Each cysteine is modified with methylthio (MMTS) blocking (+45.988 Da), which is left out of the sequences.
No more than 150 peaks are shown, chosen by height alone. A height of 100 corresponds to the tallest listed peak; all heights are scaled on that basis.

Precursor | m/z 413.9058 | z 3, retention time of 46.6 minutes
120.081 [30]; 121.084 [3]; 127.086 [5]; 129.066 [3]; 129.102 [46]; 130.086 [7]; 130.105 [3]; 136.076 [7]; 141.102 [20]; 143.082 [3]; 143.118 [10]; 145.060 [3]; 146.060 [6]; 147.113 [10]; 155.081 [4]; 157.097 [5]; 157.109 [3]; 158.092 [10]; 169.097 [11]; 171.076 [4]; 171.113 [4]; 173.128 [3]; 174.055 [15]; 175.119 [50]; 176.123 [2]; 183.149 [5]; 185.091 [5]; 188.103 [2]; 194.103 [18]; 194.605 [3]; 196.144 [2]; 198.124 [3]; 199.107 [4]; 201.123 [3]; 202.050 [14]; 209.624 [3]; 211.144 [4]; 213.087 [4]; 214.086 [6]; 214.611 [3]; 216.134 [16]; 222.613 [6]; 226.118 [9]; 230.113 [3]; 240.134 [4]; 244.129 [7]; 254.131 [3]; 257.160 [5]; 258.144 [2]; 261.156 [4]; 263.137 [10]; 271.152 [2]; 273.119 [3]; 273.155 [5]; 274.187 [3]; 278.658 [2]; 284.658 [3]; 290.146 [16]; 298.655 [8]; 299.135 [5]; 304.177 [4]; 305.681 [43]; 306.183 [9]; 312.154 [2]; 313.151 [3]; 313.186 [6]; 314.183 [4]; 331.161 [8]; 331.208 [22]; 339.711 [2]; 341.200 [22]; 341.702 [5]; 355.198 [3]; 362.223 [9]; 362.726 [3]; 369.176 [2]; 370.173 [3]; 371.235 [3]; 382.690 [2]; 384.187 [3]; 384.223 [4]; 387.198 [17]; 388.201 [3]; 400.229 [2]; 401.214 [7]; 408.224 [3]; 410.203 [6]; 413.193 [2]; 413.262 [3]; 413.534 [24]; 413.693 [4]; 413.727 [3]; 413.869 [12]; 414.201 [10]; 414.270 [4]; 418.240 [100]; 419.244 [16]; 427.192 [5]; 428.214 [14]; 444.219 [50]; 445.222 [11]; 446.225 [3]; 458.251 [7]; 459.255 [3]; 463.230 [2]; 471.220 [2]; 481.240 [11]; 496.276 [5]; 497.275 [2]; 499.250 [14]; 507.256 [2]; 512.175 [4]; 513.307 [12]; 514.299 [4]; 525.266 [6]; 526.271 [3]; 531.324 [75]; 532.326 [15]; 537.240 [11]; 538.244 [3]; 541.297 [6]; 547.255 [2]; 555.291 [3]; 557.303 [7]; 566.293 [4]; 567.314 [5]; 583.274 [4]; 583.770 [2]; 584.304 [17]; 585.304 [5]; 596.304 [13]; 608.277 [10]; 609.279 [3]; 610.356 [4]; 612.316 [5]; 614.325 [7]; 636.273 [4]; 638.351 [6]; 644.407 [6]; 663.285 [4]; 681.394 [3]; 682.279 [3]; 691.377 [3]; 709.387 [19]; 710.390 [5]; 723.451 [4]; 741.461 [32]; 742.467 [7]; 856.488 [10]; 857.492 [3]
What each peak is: y1 175.119, y2 274.187, y3 331.208, y4 418.240, y4(2+) 209.624, y5 531.324, y6 644.407, y7 741.461, y7(2+) 371.235, y8 856.488, b2 169.097, b4 384.223, b5 499.250, b6 596.304, b6(2+) 298.655, b7 709.387, b7(2+) 355.198, y1-H2O 157.109, y1-NH3 158.092, y2-NH3 257.160, y3-NH3 314.183, y4-H2O 400.229, y4-NH3 401.214, y5-NH3 514.299, y7-H2O 723.451, b5-H2O 481.240, b6-NH3(2+) 290.146, b7-H2O 691.377, a2 141.102, a7 681.394, int. GV-CO 129.102, int. SG 145.060, int. GV 157.097, int. LS-CO 173.128, int. PL-CO 183.149, int. PS 185.091, int. SK-H2O 198.124, int. LS 201.123, int. PL 211.144, int. DP 213.087, int. SK 216.134, int. LSG-H2O 240.134, int. KD 244.129, int. LSG 258.144, int. SKD-H2O 313.151, int. PSK 313.186, int. SKD 331.161, int. PSKD 428.214, int. PSKDP 525.266, int. PSKDPL 638.351, int. GV-CO+i 130.105, y1+i 176.123, y4+i 419.244, int. PSKDP+i 526.271, y5+i 532.326, b7+i 710.390, y7+i 742.467, y8+i 857.492
ID: APSKDPLLSGVR
Estimated confidence: confident, 99%
Matched intensity: 51%
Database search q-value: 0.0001
From protein: Uncharacterized protein (AXG93_2294s1060, A0A176WG70)
Residues: 2-13
Observed mass: 1238.696 Da
Stretches of unproven order: A1-P2, S3-K4

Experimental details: Derived from Marchantia polymorpha. The digest was prepared with trypsin. Instrument used: Orbitrap Exploris 480. Fragmentation used: HCD.